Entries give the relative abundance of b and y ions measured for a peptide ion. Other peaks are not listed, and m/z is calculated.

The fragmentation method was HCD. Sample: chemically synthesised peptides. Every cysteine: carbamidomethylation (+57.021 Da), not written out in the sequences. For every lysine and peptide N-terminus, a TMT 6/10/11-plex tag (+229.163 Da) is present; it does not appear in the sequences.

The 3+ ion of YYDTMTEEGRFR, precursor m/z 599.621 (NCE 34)
175.119 559 y_1
268.159 370 y_4 2+
322.187 100 y_2
332.680 350 y_5 2+
393.234 160 b_1
397.201 60 y_6 2+
447.725 80 y_7 2+
513.245 50 y_8 2+
535.310 110 y_4
556.297 100 b_2
563.769 999 y_9 2+
664.353 70 y_5
671.324 759 b_3
702.814 170 y_11 2+
738.337 140 b_10 2+
772.371 500 b_4
811.872 70 b_11 2+
894.443 110 y_7
903.412 170 b_5
1004.460 60 b_6

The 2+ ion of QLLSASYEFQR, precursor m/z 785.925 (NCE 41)
175.119 619 y_1
303.178 70 y_2
358.229 999 b_1
450.246 250 y_3
471.313 549 b_2
579.289 50 y_4
584.397 290 b_3
671.429 280 b_4
742.352 30 y_5
742.466 170 b_5
829.498 210 b_6
900.421 70 y_7
987.453 150 y_8
992.561 40 b_7
1100.537 120 y_9
1121.604 70 b_8
1213.621 90 y_10

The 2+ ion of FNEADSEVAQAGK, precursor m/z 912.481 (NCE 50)
376.276 320 y_1
377.239 999 b_1
433.297 350 y_2
491.282 869 b_2
504.334 220 y_3
620.324 749 b_3
632.393 60 y_4
691.361 210 b_4
703.430 70 y_5
806.388 969 b_5
893.420 260 b_6
1022.463 240 b_7

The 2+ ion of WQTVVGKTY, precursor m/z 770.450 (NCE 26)
416.250 370 b_1
544.308 280 b_2
629.390 470 b_7 2+
640.387 70 y_3
645.356 190 b_3
679.913 999 b_8 2+
697.408 460 y_4
744.424 350 b_4
796.477 500 y_5
843.493 360 b_5
895.545 220 y_6
900.514 50 b_6
996.593 300 y_7
1124.651 460 y_8

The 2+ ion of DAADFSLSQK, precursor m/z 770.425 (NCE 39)
345.197 619 b_1
376.276 569 y_1
416.234 330 b_2
487.271 190 b_3
504.334 150 y_2
591.366 360 y_3
602.298 999 b_4
704.450 160 y_4
749.367 190 b_5
791.482 150 y_5
836.399 290 b_6
938.551 240 y_6
949.483 120 b_7
1036.515 90 b_8
1053.578 60 y_7
1124.615 30 y_8
1164.573 50 b_9
1195.652 70 y_9